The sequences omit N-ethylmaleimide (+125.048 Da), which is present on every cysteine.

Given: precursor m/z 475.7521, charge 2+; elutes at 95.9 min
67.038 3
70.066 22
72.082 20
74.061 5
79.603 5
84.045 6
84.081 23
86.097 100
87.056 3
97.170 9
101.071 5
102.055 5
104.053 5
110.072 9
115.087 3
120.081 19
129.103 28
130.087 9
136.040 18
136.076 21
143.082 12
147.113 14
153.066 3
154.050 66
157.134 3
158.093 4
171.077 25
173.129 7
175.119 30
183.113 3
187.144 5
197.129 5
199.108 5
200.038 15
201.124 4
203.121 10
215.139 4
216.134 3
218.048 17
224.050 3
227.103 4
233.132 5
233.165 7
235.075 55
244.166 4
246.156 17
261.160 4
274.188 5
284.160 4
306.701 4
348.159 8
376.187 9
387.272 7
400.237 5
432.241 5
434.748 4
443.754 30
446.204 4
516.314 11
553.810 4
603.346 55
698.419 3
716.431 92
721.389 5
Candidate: SM(+15.99)LSELVR
Probability: 99%
Runners-up: none close
Calculated monoisotopic mass: 949.4903 Da | Intensity explained: 54% | Backbone bonds with an ion: 7 of 7 | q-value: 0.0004 | Taxon: Drosophila melanogaster
Marked peaks: 86.10 is immonium L/I; 716.43 is y6; 235.08 is b2; 603.35 is y5; 175.12 is y1; 443.75 is parent-CH4SO++; 171.08 is b2-CH4SO; 72.08 is immonium V; 516.31 is y4; 348.16 is b3; 387.27 is y3; 173.13 is internal LS-CO; 84.05 is immonium E-H2O; 432.24 is y7++; 102.06 is immonium E; 274.19 is y2; 104.05 is immonium M; 400.24 is y7-CH4SO++; 284.16 is b3-CH4SO; 201.12 is internal LS; 158.09 is y1-NH3; 183.11 is internal LS-H2O; 698.42 is y6-H2O

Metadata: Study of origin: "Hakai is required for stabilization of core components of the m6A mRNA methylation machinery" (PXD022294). Sample organism: Drosophila melanogaster. Recorded for this sample: strain: S2R+; material: cells; genotype: control knockdown (lacZ dsRNA). The proteins were cleaved with trypsin. Spectra from Q Exactive Plus, fragmentation method HCD.